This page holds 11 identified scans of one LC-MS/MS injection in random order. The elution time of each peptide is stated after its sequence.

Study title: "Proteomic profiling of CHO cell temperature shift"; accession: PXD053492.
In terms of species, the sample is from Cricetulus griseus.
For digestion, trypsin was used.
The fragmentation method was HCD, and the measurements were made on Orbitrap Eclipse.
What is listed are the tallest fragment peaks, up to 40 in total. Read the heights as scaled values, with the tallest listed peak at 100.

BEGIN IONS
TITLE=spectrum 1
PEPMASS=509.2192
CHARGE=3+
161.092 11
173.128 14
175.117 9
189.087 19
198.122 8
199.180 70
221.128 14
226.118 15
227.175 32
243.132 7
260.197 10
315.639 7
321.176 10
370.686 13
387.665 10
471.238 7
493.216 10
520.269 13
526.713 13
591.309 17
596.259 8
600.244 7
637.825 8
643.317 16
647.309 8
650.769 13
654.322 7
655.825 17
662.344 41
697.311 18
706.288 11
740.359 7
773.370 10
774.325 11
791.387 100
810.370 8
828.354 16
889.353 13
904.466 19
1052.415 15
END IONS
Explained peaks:
ion	m/z
y(1)	175.117
a(2)	198.122
b(2)	226.118
y(5)^2+	315.639
y(7)^2+	387.665
y(4)	493.216
y(9)^2+	526.713
y(10)^2+	600.244
y(11)^2+	650.769
y(12)-NH3^2+	706.288
y(7)	774.325
y(8)	889.353
y(9)	1052.415
Candidates: {"PQTFYDGSHC(+57.02)SAR": "very high"}
Elution time: 32.7 minutes

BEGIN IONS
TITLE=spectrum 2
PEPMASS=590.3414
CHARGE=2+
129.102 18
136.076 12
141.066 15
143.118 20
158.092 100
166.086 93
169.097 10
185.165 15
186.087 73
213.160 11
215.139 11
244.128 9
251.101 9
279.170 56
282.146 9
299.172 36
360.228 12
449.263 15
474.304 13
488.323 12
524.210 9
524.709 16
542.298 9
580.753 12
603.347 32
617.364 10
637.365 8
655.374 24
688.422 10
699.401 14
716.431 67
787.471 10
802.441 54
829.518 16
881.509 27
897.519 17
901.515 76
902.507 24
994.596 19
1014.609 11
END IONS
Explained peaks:
ion	m/z
a(2)	158.092
y(1)	166.086
VL-CO internal	185.165
b(2)	186.087
VL internal	213.160
DK internal	244.128
y(2)	279.170
b(3)-NH3	282.146
b(3)	299.172
y(3)-H2O	360.228
KLFV internal	488.323
b(5)	542.298
b(6)-H2O	637.365
b(6)	655.374
b(7)	802.441
y(7)	881.509
b(8)	901.515
y(8)	994.596
b(9)	1014.609
Candidates: {"NAIDKLFVLF": "very high"}
Elution time: 132.3 minutes

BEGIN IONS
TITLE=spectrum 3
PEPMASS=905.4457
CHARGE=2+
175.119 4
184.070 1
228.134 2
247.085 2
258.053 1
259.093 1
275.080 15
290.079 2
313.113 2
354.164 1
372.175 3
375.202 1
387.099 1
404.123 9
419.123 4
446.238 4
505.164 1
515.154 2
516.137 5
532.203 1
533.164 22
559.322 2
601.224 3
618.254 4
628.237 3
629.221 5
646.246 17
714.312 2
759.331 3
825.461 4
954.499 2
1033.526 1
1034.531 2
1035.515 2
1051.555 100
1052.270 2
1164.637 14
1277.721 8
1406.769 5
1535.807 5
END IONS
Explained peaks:
ion	m/z
y(1)	175.119
LN internal	228.134
a(2)	247.085
b(2)-NH3	258.053
EE internal	259.093
b(2)	275.080
C(+57.02)E internal	290.079
EEL-H2O internal	354.164
EEL internal	372.175
LNF internal	375.202
b(3)-NH3	387.099
b(3)	404.123
C(+57.02)EE internal	419.123
b(4)-H2O	515.154
b(4)-NH3	516.137
C(+57.02)EEL internal	532.203
b(4)	533.164
a(5)	618.254
b(5)-H2O	628.237
b(5)-NH3	629.221
b(5)	646.246
b(6)	759.331
y(6)	825.461
y(7)	954.499
y(8)-NH3	1034.531
y(8)	1051.555
y(9)	1164.637
y(10)	1277.721
y(11)	1406.769
y(12)	1535.807
Candidates: {"NC(+57.02)EELIPEYLNFIR": "very high"}
Elution time: 121.5 minutes

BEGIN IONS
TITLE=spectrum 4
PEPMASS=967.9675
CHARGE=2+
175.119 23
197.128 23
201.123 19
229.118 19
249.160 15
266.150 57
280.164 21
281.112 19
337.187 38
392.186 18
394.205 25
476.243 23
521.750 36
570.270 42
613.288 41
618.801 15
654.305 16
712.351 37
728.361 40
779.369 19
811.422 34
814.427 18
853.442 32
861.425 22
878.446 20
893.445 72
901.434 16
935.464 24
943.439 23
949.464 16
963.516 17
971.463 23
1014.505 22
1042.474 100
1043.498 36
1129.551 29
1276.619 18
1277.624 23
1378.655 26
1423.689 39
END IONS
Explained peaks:
ion	m/z
b(2)	197.128
APP internal	266.150
y(2)	281.112
APPA internal	337.187
y(3)	394.205
b(6)	613.288
b(7)	712.351
b(8)	811.422
y(8)	893.445
b(9)	971.463
b(10)	1042.474
b(14)	1378.655
Candidates: {"VPADTEVVC(+57.02)APPAAYIDF": "very high"}
Elution time: 126.8 minutes

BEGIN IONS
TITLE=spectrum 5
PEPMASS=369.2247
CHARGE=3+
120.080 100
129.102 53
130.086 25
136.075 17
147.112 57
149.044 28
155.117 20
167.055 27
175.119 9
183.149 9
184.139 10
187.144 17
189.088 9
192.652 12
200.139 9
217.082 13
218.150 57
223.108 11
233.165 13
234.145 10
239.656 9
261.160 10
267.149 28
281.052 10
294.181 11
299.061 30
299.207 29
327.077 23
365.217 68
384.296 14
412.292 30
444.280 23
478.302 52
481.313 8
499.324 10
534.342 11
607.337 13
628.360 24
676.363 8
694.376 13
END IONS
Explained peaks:
ion	m/z
imm(F)	120.080
y(1)-H2O	129.102
y(1)-NH3	130.086
y(1)	147.112
SE-CO internal	189.088
y(2)-H2O	200.139
SE internal	217.082
y(2)	218.150
LF-CO internal	233.165
y(4)^2+	239.656
LF internal	261.160
b(3)	299.207
y(3)	365.217
a(4)	384.296
b(4)	412.292
y(4)	478.302
b(5)-H2O	481.313
b(5)	499.324
y(5)	607.337
b(6)	628.360
y(6)-H2O	676.363
y(6)	694.376
Candidates: {"KVAISELFAK": "very high"}
Elution time: 65.1 minutes

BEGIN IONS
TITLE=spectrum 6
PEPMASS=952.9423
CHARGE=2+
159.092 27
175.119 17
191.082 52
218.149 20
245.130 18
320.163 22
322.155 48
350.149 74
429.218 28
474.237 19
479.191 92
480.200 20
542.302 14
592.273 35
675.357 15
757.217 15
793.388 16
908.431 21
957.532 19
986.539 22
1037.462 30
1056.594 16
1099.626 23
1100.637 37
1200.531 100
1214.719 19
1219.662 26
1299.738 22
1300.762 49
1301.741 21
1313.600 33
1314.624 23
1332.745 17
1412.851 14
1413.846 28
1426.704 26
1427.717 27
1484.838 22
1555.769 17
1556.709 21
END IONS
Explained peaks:
ion	m/z
imm(W)	159.092
y(2)	218.149
a(2)	322.155
b(2)	350.149
b(3)	479.191
b(4)	592.273
y(7)	793.388
y(8)	908.431
y(9)	1037.462
y(10)	1200.531
y(11)	1313.600
y(12)	1426.704
y(12) isotope	1427.717
y(13)	1555.769
Candidates: {"YWELIYEDCMDLIAK": "very high"}
Elution time: 138.5 minutes

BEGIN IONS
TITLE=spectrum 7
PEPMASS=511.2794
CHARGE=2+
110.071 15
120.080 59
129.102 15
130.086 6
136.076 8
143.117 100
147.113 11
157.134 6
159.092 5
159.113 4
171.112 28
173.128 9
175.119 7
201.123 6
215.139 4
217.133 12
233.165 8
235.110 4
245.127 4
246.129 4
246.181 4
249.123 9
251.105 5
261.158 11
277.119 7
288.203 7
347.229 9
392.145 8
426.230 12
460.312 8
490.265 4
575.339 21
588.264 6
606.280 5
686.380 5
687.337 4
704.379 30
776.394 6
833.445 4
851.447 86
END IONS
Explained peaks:
ion	m/z
imm(F)	120.080
y(1)-H2O	129.102
y(1)-NH3	130.086
a(2)	143.117
y(1)	147.113
b(2)	171.112
TV-CO internal	173.128
TV internal	201.123
LT internal	215.139
y(2)	246.181
FE-CO internal	249.123
FE internal	277.119
y(3)	347.229
FED internal	392.145
y(7)^2+	426.230
y(4)	460.312
y(5)	575.339
y(6)-H2O	686.380
y(6)	704.379
y(7)-H2O	833.445
y(7)	851.447
Candidates: {"AVFEDLTVK": "very high"}
Elution time: 72.0 minutes

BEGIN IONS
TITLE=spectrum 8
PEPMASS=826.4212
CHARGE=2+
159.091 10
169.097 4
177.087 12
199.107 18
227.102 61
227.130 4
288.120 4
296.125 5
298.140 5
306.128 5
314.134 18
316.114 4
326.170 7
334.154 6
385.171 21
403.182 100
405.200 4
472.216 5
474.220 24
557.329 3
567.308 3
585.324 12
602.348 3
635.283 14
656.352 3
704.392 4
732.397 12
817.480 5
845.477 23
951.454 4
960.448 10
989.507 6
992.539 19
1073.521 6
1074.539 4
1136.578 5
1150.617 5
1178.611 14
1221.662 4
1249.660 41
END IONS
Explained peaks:
ion	m/z
imm(W)	159.091
AP internal	169.097
y(2)	177.087
PE-CO internal	199.107
PE internal	227.102
y(3)-H2O	288.120
PES-H2O internal	296.125
APE internal	298.140
y(3)	306.128
PES internal	314.134
FW internal	334.154
y(4)-H2O	385.171
y(4)	403.182
y(5)	474.220
a(5)	557.329
b(5)-H2O	567.308
b(5)	585.324
a(6)	704.392
b(6)	732.397
a(7)	817.480
b(7)	845.477
b(8)	992.539
b(9)	1178.611
a(10)	1221.662
b(10)	1249.660
Candidates: {"KEDLVFIFWAPESA": "very high"}
Elution time: 132.4 minutes

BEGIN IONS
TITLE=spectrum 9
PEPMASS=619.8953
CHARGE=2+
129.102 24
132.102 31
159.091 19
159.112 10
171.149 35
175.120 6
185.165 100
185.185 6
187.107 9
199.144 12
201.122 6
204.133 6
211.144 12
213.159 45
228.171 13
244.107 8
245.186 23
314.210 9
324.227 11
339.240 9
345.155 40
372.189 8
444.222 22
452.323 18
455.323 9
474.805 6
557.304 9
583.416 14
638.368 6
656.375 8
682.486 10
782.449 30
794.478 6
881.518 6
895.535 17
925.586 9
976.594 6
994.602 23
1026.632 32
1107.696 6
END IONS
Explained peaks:
ion	m/z
y(1)	132.102
imm(W)	159.091
a(2)	185.165
VT internal	201.122
PI internal	211.144
b(2)	213.159
VK internal	228.171
GW internal	244.107
y(2)	245.186
b(3)	314.210
PII internal	324.227
KPI internal	339.240
TGW internal	345.155
VTGW internal	444.222
KPII internal	452.323
y(4)	455.323
b(5)	557.304
y(5)	583.416
b(6)-H2O	638.368
b(6)	656.375
y(6)	682.486
b(8)	881.518
y(8)	925.586
b(9)-H2O	976.594
b(9)	994.602
y(9)	1026.632
b(10)	1107.696
Candidates: {"LVTGWVKPIII": "very high"}
Elution time: 108.0 minutes

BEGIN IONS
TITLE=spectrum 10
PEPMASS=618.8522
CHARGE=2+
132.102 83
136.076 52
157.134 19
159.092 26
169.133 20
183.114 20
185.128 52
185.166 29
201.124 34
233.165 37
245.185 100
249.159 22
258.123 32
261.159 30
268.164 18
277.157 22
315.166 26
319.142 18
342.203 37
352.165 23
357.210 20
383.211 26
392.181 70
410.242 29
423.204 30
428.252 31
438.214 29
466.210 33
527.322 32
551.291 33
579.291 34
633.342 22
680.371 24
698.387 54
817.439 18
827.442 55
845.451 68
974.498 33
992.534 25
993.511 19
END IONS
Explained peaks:
ion	m/z
y(1)	132.102
a(2)	157.134
b(2)	185.128
FL-CO internal	233.165
y(2)	245.185
FL internal	261.159
AATA internal	315.166
GGGF internal	319.142
GFF internal	352.165
b(4)	357.210
b(5)-H2O	410.242
b(5)	428.252
b(6)	527.322
b(9)-H2O	680.371
b(9)	698.387
b(10)-H2O	827.442
b(10)	845.451
b(11)-H2O	974.498
b(11)	992.534
Candidates: {"LAATAVGGGFFLL": "very high"}
Elution time: 137.2 minutes

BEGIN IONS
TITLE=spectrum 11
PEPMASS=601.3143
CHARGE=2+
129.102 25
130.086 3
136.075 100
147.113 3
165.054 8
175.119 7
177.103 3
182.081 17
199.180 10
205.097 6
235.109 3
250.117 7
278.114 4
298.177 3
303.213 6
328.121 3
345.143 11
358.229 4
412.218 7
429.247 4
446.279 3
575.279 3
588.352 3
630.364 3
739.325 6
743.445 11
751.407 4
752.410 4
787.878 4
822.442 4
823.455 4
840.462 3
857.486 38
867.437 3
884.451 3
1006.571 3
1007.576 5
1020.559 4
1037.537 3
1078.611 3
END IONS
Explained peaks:
ion	m/z
imm(Y)	136.075
a(2)	177.103
y(1)	182.081
b(2)	205.097
NY-CO internal	250.117
NY internal	278.114
PSI internal	298.177
y(2)	345.143
PSIN internal	412.218
b(8)^2+	429.247
b(4)	446.279
PSINY internal	575.279
b(6)	630.364
y(6)-NH3	739.325
b(7)	743.445
b(8)-NH3	840.462
b(8)	857.486
y(7)-NH3	867.437
y(7)	884.451
b(9)	1020.559
y(9)-NH3	1037.537
Candidates: {"FGIKPSINYY": "very high"}
Elution time: 80.4 minutes